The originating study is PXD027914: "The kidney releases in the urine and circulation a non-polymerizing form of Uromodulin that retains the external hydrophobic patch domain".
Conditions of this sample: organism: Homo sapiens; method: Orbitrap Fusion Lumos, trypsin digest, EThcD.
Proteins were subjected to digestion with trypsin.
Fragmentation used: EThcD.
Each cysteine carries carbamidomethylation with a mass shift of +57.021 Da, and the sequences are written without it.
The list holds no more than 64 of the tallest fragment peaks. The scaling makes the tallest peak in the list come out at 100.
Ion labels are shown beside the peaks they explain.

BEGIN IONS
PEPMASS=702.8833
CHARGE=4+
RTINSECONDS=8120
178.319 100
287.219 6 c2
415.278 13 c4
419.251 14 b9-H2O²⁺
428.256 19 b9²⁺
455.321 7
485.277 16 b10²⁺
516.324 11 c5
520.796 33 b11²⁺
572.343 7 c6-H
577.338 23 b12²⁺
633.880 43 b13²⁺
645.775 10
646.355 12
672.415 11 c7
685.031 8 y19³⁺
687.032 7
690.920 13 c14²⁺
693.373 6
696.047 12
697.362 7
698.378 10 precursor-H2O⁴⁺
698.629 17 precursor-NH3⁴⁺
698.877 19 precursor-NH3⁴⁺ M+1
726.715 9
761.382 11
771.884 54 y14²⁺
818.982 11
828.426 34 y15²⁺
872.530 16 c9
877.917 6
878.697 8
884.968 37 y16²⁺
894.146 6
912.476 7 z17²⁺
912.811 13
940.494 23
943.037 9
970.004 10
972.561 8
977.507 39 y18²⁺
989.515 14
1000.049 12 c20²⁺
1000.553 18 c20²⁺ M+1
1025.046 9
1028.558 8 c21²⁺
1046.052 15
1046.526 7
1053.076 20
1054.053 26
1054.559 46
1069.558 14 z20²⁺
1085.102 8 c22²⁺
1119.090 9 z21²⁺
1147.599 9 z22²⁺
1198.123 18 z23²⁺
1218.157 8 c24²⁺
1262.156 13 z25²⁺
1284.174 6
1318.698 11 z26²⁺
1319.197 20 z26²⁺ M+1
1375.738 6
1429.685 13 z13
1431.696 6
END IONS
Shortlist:
  RLAGTGVTVNAILPGPTFTDGLEHMLK | 99%
Modifications: none | Elemental formula: C125H206N34O37S | Monoisotopic mass: 2807.5004 Da | Explained intensity: 59% | Cleavages seen: 17 of 26 | Measured neutral mass: 2807.504 Da | Residues whose order the peaks leave open: A3-G4, G15-D20, E23-H24, M25-K27